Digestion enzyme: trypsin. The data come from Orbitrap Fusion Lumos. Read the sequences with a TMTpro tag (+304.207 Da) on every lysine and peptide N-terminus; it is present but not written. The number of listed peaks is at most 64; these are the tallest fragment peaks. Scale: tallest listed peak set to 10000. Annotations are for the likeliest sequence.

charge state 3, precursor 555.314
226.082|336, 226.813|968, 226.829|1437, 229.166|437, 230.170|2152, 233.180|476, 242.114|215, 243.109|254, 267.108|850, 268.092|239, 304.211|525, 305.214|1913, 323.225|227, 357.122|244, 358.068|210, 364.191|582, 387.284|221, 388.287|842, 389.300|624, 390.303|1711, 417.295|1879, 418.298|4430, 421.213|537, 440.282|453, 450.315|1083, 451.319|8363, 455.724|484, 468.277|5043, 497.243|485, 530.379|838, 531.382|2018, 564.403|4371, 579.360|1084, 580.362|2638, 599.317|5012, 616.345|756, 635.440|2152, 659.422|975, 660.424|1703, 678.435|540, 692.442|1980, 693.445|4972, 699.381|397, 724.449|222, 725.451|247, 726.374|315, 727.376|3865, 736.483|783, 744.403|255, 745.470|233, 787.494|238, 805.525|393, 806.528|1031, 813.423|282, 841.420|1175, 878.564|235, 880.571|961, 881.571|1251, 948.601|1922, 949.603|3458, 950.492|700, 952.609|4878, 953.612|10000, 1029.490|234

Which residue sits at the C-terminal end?
Lysine, symbol K.

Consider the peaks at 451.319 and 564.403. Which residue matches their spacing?
A gap of 113.084 fits leucine or isoleucine (L/I), residue mass 113.084.

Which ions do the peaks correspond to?
mz,ion
451.319,y_1 +K
564.403,y_2 +L
635.440,y_3 +A
736.483,y_4 +T
468.277,b_1 +Y
599.317,b_2 +M
727.376,b_3 +Q
841.420,b_4 +N
1029.490,b_6 +ST
440.282,a_1
699.381,a_3
813.423,a_4
305.214,whole tag

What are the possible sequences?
{"YMQNSTALK": "very strong, 99%"}